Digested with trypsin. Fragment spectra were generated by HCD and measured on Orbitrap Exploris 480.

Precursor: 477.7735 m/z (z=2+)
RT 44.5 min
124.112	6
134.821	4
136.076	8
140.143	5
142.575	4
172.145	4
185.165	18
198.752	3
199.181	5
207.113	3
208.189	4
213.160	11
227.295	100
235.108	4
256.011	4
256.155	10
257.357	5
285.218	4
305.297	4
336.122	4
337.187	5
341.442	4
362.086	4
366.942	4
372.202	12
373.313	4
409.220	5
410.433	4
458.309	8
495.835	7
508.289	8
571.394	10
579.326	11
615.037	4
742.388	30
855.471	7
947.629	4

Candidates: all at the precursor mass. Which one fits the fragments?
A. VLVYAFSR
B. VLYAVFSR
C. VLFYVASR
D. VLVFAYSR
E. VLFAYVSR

B, sequence VLYAVFSR. Matched b and y ions by option: 4 for A, 6 for B, 3 for C, 3 for D and 3 for E.

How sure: confident, 99%
Ion assignments:
136.076  immonium Y
185.165  a2
213.160  b2
409.220  y3
508.289  y4
579.326  y5
742.388  y6
855.471  y7